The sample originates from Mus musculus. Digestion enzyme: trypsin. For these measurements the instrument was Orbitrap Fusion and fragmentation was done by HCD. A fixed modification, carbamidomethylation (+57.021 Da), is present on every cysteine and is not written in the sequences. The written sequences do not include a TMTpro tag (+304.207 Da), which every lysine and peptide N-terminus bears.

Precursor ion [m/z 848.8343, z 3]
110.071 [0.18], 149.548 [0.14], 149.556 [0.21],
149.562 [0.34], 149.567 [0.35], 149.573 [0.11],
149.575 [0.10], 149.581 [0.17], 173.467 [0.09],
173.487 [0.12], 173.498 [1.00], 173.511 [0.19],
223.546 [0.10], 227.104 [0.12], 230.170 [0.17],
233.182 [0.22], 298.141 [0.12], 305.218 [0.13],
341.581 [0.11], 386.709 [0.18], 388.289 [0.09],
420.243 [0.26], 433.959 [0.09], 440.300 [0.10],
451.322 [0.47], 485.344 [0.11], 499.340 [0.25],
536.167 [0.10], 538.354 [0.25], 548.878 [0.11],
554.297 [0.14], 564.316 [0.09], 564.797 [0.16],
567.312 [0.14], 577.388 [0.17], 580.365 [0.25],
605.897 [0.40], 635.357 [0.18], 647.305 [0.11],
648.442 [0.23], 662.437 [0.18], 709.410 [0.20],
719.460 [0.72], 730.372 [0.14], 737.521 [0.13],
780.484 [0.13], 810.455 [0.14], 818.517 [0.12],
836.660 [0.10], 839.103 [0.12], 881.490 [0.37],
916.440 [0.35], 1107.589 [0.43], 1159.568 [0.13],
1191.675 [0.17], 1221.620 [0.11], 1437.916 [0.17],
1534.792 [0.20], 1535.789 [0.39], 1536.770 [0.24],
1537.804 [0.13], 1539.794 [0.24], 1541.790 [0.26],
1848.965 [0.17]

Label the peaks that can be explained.
451.32 = y1 | 580.37 = y2 | 709.41 = y3 | 810.46 = y4 | 881.49 = y5 | 1107.59 = y7 | 554.30 = y7^2 | 1221.62 = y8 | 737.52 = b1 | 499.34 = b3^2 | 548.88 = b4^2 | 577.39 = b5^2 | 605.90 = b6^2 | 662.44 = b7^2 | 1437.92 = b8 | 719.46 = b8^2 | 298.14 = int. PEA | 305.22 = intact tag

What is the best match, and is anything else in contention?
KIFVGGLNPEATEEK (confident, 99%)

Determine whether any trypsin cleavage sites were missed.
Missed cleavage count: 1; located after K1.

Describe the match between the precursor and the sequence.
The error is +1.2 ppm relative to the theoretical m/z of 848.8333.